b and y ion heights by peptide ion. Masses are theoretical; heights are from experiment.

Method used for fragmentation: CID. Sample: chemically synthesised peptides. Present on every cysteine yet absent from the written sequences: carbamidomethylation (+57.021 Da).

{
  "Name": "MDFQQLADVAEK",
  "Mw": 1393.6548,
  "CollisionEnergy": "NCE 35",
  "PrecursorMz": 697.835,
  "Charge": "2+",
  "peaks": [[247.075, 9, "b2+"], [276.155, 17, "y2+"], [347.193, 30, "y3+"], [373.208, 1, "y7++"], [394.143, 11, "b3+"], [446.261, 21, "y4+"], [501.267, 4, "y9++"], [522.202, 19, "b4+"], [561.288, 51, "y5+"], [574.801, 41, "y10++"], [632.325, 100, "y6+"], [650.260, 27, "b5+"], [745.409, 70, "y7+"], [763.344, 37, "b6+"], [834.381, 25, "b7+"], [873.468, 66, "y8+"], [949.408, 15, "b8+"], [1001.526, 23, "y9+"], [1048.477, 27, "b9+"], [1119.514, 12, "b10+"], [1148.595, 14, "y10+"], [1248.557, 12, "b11+"], [1263.622, 5, "y11+"]]
}

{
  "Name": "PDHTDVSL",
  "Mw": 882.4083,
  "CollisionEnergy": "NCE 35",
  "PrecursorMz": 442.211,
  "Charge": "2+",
  "peaks": [[132.102, 8, "y1+"], [219.134, 42, "y2+"], [283.614, 3, "b5++"], [318.202, 4, "y3+"], [333.148, 8, "b6++"], [350.146, 5, "b3+"], [376.664, 30, "b7++"], [433.229, 100, "y4+"], [451.194, 3, "b4+"], [534.277, 2, "y5+"], [566.221, 13, "b5+"], [665.289, 55, "b6+"], [752.321, 39, "b7+"]]
}

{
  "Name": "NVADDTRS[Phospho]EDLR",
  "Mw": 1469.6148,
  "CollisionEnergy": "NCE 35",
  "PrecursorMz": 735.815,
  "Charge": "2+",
  "peaks": [[288.203, 100, "y2+"], [400.183, 2, "b4+"], [403.230, 4, "y3+"], [478.714, 7, "y7++"], [515.210, 3, "b5+"], [532.273, 6, "y4+"], [536.227, 4, "y8++"], [593.740, 7, "y9++"], [629.259, 11, "y10++"], [678.793, 22, "y11++"], [699.271, 10, "y5+"], [772.358, 4, "b7+"], [939.357, 2, "b8+"], [956.420, 8, "y7+"], [1068.399, 6, "b9+"], [1071.447, 4, "y8+"], [1183.426, 40, "b10+"], [1186.474, 2, "y9+"], [1257.511, 2, "y10+"], [1296.510, 3, "b11+"]]
}

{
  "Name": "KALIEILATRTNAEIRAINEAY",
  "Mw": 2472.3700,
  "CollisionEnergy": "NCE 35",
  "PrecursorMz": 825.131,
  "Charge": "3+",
  "peaks": [[253.118, 1, "y2+"], [278.179, 1, "b5++"], [313.223, 3, "b3+"], [426.307, 6, "b4+"], [496.204, 2, "y4+"], [539.780, 2, "y9++"], [555.350, 10, "b5+"], [605.880, 3, "b11++"], [609.288, 2, "y5+"], [632.320, 1, "y11++"], [662.901, 6, "b12++"], [668.434, 8, "b6+"], [680.325, 2, "y6+"], [682.844, 1, "y12++"], [698.420, 8, "b13++"], [760.894, 6, "y13++"], [762.941, 6, "b14++"], [781.518, 10, "b7+"], [811.418, 12, "y14++"], [836.426, 3, "y7+"], [846.937, 33, "y15++"], [852.555, 3, "b8+"], [897.533, 5, "b16++"], [903.479, 43, "y16++"], [933.052, 2, "b17++"], [949.510, 12, "y8+"], [953.603, 4, "b9+"], [960.021, 47, "y17++"], [989.594, 14, "b18++"], [1024.542, 100, "y18++"], [1046.615, 14, "b19++"], [1078.553, 3, "y9+"], [1081.084, 66, "y19++"], [1109.704, 1, "b10+"], [1111.137, 22, "b20++"], [1137.626, 82, "y20++"], [1146.655, 42, "b21++"], [1149.590, 3, "y10+"], [1173.145, 95, "y21++"], [1263.633, 2, "y11+"], [1364.680, 2, "y12+"]]
}

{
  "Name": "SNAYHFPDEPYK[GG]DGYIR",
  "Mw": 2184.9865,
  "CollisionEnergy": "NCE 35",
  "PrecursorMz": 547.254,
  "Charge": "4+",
  "peaks": [[202.082, 5, "b2+"], [273.119, 2, "b3+"], [288.203, 2, "y2+"], [343.510, 3, "y7+++"], [375.861, 7, "y8+++"], [433.230, 4, "y6++"], [451.266, 2, "y3+"], [466.698, 2, "b8++"], [489.569, 6, "y11+++"], [508.288, 8, "y4+"], [514.762, 5, "y7++"], [531.220, 4, "b9++"], [538.591, 24, "y12+++"], [563.288, 27, "y8++"], [573.242, 2, "b5+"], [579.746, 2, "b10++"], [584.278, 4, "y13+++"], [623.315, 8, "y5+"], [627.809, 5, "y9++"], [633.604, 2, "b15+++"], [638.632, 11, "y14+++"], [661.278, 2, "b11++"], [662.311, 100, "y15+++"], [671.299, 1, "b16+++"], [685.323, 3, "y10++"], [700.325, 10, "y16+++"], [720.310, 1, "b6+"], [733.849, 16, "y11++"], [807.383, 2, "y12++"]]
}

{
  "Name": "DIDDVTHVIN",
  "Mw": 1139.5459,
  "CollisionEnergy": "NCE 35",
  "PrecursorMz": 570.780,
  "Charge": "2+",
  "peaks": [[229.118, 6, "b2+"], [246.145, 4, "y2+"], [344.145, 3, "b3+"], [345.213, 2, "y3+"], [448.211, 6, "b8++"], [456.725, 4, "y8++"], [459.172, 2, "b4+"], [482.272, 5, "y4+"], [504.753, 25, "b9++"], [513.267, 5, "y9++"], [558.241, 6, "b5+"], [583.320, 6, "y5+"], [659.288, 2, "b6+"], [682.388, 3, "y6+"], [796.347, 4, "b7+"], [797.415, 5, "y7+"], [895.416, 27, "b8+"], [912.442, 17, "y8+"], [1008.500, 100, "b9+"]]
}

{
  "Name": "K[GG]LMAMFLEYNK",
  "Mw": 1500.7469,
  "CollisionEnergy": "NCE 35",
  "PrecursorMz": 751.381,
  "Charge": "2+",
  "peaks": [[261.156, 11, "y2+"], [345.177, 1, "b5++"], [356.229, 34, "b2+"], [407.211, 3, "y6++"], [424.219, 18, "y3+"], [472.731, 3, "y7++"], [487.270, 42, "b3+"], [508.250, 2, "y8++"], [539.775, 1, "b8++"], [553.262, 27, "y4+"], [558.307, 19, "b4+"], [573.770, 3, "y9++"], [621.307, 5, "b9++"], [630.312, 4, "y10++"], [666.346, 27, "y5+"], [678.328, 5, "b10++"], [689.347, 30, "b5+"], [813.414, 31, "y6+"], [836.416, 18, "b6+"], [944.455, 30, "y7+"], [949.500, 26, "b7+"], [1015.492, 64, "y8+"], [1078.542, 20, "b8+"], [1146.532, 100, "y9+"], [1241.606, 12, "b9+"], [1259.616, 7, "y10+"], [1355.649, 10, "b10+"]]
}

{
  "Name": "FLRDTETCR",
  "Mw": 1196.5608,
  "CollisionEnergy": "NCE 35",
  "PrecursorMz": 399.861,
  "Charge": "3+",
  "peaks": [[175.119, 4, "y1+"], [209.134, 1, "b3++"], [218.602, 11, "y3++"], [261.160, 14, "b2+"], [266.648, 11, "b4++"], [317.171, 10, "b5++"], [333.647, 7, "y5++"], [335.150, 22, "y2+"], [381.693, 44, "b6++"], [417.261, 3, "b3+"], [432.217, 8, "b7++"], [436.197, 100, "y3+"], [469.211, 65, "y7++"], [525.753, 50, "y8++"], [532.288, 12, "b4+"], [565.240, 12, "y4+"], [633.336, 7, "b5+"], [666.288, 3, "y5+"], [762.378, 7, "b6+"]]
}

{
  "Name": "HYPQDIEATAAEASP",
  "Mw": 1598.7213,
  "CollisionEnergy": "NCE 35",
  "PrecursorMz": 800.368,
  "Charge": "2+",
  "peaks": [[599.280, 1, "b11++"], [663.802, 6, "b12++"], [699.320, 21, "b13++"], [717.341, 2, "y8+"], [742.836, 100, "b14++"], [754.352, 3, "b6+"], [846.384, 1, "y9+"], [883.394, 1, "b7+"], [954.432, 2, "b8+"], [1055.479, 3, "b9+"], [1126.516, 2, "b10+"], [1197.553, 3, "b11+"], [1326.596, 2, "b12+"], [1397.633, 5, "b13+"], [1484.665, 3, "b14+"]]
}

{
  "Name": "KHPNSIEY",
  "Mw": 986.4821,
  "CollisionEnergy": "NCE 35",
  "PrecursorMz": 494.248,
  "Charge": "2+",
  "peaks": [[182.081, 38, "y1+"], [239.132, 1, "b4++"], [266.161, 24, "b2+"], [311.124, 9, "y2+"], [339.190, 4, "b6++"], [363.214, 4, "b3+"], [403.711, 100, "b7++"], [424.208, 2, "y3+"], [430.201, 1, "y7++"], [477.257, 21, "b4+"], [511.240, 2, "y4+"], [564.289, 5, "b5+"], [625.283, 3, "y5+"], [677.373, 57, "b6+"], [722.336, 69, "y6+"], [806.416, 69, "b7+"], [859.394, 1, "y7+"]]
}

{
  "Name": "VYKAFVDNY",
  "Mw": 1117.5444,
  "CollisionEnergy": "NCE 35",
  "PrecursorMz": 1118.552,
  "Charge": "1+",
  "peaks": [[391.234, 7, "b3+"], [411.151, 2, "y3+"], [462.271, 21, "b4+"], [510.219, 6, "y4+"], [609.340, 50, "b5+"], [657.288, 9, "y5+"], [708.408, 100, "b6+"], [728.325, 10, "y6+"], [823.435, 78, "b7+"], [856.420, 52, "y7+"], [937.478, 46, "b8+"], [1019.483, 6, "y8+"]]
}